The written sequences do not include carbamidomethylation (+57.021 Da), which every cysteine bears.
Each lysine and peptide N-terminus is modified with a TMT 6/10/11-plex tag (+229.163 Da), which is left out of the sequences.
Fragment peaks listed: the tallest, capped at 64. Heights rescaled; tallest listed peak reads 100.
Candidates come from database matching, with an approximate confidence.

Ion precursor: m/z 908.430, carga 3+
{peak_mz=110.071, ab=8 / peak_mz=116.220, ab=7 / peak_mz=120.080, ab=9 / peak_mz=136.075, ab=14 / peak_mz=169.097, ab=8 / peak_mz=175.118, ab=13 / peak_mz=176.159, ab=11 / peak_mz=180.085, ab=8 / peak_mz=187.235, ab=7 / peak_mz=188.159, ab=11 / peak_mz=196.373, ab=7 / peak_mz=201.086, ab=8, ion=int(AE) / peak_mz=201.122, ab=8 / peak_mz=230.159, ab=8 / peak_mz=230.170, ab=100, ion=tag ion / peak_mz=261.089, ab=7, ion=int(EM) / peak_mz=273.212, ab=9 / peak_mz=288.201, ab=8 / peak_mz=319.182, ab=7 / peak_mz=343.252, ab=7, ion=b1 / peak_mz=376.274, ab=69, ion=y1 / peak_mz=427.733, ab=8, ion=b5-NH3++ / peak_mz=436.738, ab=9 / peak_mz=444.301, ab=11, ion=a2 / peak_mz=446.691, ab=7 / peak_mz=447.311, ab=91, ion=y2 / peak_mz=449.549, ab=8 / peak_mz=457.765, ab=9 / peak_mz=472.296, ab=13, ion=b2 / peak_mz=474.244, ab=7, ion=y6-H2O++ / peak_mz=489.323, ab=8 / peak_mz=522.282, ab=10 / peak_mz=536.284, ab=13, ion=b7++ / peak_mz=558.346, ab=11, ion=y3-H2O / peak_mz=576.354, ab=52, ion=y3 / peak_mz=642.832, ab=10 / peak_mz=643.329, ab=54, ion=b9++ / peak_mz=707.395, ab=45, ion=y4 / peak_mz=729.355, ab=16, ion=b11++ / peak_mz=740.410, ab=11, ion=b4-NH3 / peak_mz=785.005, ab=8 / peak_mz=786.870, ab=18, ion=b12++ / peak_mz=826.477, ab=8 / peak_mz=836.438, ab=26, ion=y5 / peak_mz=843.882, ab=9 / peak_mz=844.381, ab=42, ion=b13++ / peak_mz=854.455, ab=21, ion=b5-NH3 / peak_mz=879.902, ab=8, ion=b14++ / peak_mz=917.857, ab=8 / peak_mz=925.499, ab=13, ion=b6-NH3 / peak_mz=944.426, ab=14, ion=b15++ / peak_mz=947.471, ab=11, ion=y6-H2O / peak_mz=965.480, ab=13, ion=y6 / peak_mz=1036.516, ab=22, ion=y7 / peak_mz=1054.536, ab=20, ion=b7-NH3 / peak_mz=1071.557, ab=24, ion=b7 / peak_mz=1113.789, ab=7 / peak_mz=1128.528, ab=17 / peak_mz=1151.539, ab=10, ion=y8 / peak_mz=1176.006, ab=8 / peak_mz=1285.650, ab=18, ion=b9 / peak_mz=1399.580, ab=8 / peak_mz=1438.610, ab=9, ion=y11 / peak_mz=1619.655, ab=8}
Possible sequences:
* LERENAEVDGDDDAEEMEAK (99%)
Mods: only the fixed ones | Theoretical neutral mass: 2722.2645 Da | Matched intensity: 73% | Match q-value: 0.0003 | Protein: Eukaryotic translation initiation factor 2 subunit 1 (EIF2S1, P05198) | Organism: Homo sapiens | Observed mass: 2722.268 Da | Order taken from the database: R3-E7, V8-D9, G10-D11

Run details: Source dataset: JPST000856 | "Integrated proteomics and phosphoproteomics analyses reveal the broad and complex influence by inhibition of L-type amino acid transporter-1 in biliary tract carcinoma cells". Organism of origin: Homo sapiens. Peptides were generated by digestion with trypsin. The instrument used was Q Exactive.